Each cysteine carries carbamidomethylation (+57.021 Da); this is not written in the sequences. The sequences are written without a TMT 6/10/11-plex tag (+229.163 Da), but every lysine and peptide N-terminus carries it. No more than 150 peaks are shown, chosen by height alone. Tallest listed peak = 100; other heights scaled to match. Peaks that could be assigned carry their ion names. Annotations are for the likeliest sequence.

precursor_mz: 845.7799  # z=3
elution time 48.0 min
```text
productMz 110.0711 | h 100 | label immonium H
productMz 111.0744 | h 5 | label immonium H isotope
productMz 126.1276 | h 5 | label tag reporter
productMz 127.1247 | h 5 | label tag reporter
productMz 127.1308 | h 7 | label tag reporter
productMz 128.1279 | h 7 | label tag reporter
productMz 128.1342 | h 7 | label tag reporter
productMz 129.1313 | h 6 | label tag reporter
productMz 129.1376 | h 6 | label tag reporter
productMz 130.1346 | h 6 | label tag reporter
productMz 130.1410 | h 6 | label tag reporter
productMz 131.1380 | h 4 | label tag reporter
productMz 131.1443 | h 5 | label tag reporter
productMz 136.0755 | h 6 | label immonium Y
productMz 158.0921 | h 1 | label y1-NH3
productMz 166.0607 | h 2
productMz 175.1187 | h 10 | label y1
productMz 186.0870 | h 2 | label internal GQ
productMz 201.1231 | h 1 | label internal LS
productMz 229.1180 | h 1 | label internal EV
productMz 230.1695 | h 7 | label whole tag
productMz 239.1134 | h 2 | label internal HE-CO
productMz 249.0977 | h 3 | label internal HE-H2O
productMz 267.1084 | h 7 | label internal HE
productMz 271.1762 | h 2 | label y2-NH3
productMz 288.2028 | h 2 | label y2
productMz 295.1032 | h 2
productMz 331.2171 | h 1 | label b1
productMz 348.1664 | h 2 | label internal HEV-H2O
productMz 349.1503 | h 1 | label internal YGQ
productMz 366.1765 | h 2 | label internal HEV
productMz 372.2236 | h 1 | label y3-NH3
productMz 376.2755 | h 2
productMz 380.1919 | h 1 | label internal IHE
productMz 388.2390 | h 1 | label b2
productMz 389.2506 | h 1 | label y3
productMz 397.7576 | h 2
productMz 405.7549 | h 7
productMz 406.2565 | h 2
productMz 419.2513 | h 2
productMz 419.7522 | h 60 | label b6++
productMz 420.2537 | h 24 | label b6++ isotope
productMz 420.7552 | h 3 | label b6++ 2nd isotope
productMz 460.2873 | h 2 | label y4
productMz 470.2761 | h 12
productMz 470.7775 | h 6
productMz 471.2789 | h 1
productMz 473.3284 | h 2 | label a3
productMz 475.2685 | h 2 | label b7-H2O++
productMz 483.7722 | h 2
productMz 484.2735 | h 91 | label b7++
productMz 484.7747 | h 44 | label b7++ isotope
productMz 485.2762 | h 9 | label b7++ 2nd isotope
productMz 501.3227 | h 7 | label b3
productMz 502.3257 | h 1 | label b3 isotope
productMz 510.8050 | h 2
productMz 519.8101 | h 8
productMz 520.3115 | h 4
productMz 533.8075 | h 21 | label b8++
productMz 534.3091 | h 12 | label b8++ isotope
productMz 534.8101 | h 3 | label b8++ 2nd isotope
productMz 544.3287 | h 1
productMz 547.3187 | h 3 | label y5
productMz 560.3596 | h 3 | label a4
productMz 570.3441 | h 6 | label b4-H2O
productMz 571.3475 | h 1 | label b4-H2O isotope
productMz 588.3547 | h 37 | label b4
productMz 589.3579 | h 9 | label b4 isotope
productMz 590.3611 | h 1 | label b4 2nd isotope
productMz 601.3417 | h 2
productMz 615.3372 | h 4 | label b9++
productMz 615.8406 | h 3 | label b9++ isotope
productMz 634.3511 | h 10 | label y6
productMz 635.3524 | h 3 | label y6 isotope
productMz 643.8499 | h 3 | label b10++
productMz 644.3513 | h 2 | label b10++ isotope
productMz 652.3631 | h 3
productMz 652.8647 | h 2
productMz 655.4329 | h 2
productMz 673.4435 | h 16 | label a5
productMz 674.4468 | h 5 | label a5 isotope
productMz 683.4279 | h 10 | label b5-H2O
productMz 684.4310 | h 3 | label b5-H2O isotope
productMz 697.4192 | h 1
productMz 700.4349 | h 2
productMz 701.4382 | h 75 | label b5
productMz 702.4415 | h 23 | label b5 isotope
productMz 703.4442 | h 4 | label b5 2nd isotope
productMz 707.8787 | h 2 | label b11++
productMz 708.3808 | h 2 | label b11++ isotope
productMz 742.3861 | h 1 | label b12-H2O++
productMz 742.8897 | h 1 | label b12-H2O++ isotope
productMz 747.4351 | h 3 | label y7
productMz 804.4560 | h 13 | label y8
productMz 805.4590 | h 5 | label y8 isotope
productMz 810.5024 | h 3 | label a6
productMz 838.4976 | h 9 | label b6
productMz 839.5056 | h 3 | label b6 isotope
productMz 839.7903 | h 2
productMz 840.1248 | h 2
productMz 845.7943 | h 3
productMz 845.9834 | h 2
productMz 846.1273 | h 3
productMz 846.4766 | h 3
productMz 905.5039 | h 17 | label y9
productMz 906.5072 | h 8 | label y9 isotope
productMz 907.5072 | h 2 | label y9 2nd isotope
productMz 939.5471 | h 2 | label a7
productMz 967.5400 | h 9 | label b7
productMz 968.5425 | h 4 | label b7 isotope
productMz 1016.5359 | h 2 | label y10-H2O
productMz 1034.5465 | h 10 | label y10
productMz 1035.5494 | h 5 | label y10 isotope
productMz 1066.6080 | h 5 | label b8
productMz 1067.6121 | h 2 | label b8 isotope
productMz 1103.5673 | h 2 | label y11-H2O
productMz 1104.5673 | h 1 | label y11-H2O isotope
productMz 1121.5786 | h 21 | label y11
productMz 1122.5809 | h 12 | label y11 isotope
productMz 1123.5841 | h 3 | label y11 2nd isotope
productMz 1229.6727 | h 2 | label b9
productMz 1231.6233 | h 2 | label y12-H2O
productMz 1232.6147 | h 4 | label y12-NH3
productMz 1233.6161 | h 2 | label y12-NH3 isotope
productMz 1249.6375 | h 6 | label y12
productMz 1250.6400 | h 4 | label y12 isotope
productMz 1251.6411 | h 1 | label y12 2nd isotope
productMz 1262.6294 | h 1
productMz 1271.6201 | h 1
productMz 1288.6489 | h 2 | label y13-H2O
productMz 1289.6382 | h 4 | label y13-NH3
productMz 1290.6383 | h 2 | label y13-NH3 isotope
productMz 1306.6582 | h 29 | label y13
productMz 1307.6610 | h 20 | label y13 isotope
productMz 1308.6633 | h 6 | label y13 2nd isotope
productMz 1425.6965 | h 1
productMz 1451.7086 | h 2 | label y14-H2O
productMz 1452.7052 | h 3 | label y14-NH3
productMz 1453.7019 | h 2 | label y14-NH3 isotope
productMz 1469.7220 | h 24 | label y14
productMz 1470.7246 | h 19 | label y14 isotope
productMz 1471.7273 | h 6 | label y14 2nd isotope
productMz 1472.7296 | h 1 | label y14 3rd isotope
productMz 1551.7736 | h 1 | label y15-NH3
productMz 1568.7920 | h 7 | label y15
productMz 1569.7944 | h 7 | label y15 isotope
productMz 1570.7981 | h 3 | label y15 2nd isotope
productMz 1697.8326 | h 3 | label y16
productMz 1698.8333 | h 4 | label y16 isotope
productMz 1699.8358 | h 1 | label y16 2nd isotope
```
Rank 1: TGLSIHEVYGQSETGISSATLR
Confidence: 0.99
Chemical formula: C106[13C]4H180N29[15N]O38 | Calculated monoisotopic mass: 2534.3179 Da | Bond coverage: 21 of 21 | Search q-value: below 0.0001 | From protein: Acyl-coenzyme A synthetase ACSM1, mitochondrial (Acsm1, Q91VA0) | Order not shown by the fragments: none

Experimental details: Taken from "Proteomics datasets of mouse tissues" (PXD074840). The origin of the sample is Mus musculus. The sample: strain: C57BL/6N; sex: male and female mixed in TMT set. The enzyme used for digestion was trypsin. The peptide ions were fragmented by HCD; the mass spectrometer was Orbitrap Exploris 240.